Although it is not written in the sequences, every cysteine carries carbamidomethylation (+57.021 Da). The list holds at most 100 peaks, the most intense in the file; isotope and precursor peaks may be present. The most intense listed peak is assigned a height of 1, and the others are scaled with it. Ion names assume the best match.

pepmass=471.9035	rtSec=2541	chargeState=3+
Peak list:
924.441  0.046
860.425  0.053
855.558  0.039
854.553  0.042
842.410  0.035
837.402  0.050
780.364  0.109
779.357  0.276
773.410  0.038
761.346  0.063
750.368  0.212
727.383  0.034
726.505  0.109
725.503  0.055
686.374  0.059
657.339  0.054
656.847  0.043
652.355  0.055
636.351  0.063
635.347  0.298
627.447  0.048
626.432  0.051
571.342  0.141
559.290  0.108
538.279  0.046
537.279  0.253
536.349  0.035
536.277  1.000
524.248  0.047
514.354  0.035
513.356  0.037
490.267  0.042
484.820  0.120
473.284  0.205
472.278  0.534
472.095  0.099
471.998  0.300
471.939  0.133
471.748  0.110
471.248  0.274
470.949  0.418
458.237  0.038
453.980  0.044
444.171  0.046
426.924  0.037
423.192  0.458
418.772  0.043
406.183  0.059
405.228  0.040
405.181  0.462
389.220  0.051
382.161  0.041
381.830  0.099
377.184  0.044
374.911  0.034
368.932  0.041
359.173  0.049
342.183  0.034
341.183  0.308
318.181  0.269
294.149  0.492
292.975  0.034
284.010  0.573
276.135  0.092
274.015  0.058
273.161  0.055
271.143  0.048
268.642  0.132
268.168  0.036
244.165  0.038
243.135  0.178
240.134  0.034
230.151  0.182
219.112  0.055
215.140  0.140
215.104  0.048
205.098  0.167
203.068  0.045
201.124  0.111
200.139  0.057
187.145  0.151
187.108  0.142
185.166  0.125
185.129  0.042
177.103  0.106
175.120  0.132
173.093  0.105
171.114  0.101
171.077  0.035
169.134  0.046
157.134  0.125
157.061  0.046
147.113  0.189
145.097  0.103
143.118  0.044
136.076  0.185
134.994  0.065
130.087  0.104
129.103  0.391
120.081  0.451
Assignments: 147.113 is y1; 294.149 is y2; 423.192 is y3; 536.277 is y4; 268.642 is y4²⁺; 635.347 is y5; 750.368 is y6; 837.402 is y7; 924.441 is y8; 171.114 is b2; 318.181 is b3; 389.220 is b4; 490.267 is b5; 779.357 is b8; 129.103 is y1-H2O; 130.087 is y1-NH3; 230.151 is y2-CH4SO; 405.181 is y3-H2O; 472.278 is y4-CH4SO; 686.374 is y6-CH4SO; 773.410 is y7-CH4SO; 559.290 is b6-H2O; 761.346 is b8-H2O; 860.425 is b9-H2O; 143.118 is a2; 145.097 is internal AT-CO; 173.093 is internal AT; 177.103 is internal GF-CO; 187.108 is internal DV-CO; 203.068 is internal SD; 205.098 is internal GF; 215.104 is internal DV; 215.140 is internal IE-CO; 219.112 is internal FA; 243.135 is internal IE; 276.135 is internal GFA; 377.184 is internal GFAT; 120.081 is F immonium; 406.183 is y3-H2O iso1; 473.284 is y4-CH4SO iso1; 537.279 is y4 iso1; 538.279 is y4 iso2; 636.351 is y5 iso1; 780.364 is b8 iso1
First choice: LGFATSSDVIEM[+15.9949]K
Reliability: near certain, 99%
Also possible: none in contention
Modified residues: oxidation on M12; Calculated mass: 1412.6857 Da; Precursor error: +2.1 ppm; Explained intensity: 61%; Bond coverage: 11 of 12; Protein: Exosome RNA helicase MTR4 (MTREX, P42285); Taxon: Homo sapiens; Observed mass: 1412.689 Da; Residues whose order the peaks leave open: L1-G2

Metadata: The analysed material came from Homo sapiens. The digesting enzyme was trypsin. Precursors were fragmented using HCD.